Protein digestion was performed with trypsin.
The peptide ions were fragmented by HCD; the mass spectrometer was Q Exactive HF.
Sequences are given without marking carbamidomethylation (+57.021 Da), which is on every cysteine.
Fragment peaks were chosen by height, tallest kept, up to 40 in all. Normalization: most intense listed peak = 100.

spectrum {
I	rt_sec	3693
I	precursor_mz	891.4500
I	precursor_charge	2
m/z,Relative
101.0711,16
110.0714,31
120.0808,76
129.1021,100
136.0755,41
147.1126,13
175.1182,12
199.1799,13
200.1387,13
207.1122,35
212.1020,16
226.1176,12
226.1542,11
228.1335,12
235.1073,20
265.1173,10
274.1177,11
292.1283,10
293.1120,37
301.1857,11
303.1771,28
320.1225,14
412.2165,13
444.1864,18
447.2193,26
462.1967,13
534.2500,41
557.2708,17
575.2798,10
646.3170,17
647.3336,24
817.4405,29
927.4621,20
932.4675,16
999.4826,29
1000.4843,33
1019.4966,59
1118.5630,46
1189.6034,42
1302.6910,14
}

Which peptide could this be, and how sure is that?
1. SFSGTLAVSDGLLSGNEK	fairly high, 95%

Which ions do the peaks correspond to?
129.1021 y1-H2O, 120.0808 immonium F, 1019.4966 y10, 1118.5630 y11, 1189.6034 y12, 534.2500 y5, 207.1122 a2, 817.4405 y8, 447.2193 y4, 647.3336 y6, 235.1073 b2, 646.3170 b7-H2O, 932.4675 y9, 1302.6910 y13, 147.1126 y1, 462.1967 b5-H2O, 274.1177 internal FSG-H2O, 575.2798 b6-H2O, 292.1283 internal FSG

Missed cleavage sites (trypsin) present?
Zero.

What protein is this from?
Keratin, type I cytoskeletal 19 (Krt19, P19001), residues 67 to 84.

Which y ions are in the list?
y1, y4, y5, y6, y8, y9, y10, y11, y12 and y13.